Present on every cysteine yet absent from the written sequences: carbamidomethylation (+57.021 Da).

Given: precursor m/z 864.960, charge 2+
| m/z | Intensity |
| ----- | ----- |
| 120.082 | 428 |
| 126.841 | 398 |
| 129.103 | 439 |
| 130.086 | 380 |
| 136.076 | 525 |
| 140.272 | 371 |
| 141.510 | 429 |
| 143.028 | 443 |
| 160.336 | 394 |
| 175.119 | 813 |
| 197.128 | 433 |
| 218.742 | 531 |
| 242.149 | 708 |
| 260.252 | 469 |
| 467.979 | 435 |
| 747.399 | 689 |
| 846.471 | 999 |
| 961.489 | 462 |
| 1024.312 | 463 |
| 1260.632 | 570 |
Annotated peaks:
175.119  y1
242.149  b2
747.399  y7
846.471  y8
961.489  y9
1260.632  y12
Peptide call: LQGGIEGIDVSSADVIR - 0.90
Modified residues: none; Monoisotopic mass: 1727.9054 Da; Intensity explained: 41%; Protein's organism: Proteus mirabilis

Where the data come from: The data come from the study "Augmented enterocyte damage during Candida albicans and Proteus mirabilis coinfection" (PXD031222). Species listed for the study: Candida albicans and Proteus mirabilis HI4320. Experimental condition: strain: HI4320; medium: KBM cell culture medium; treatment: none (unconditioned medium); time: 5 h. Peptides were produced with trypsin as the protease. What were the spectra measured on? Q Exactive HF.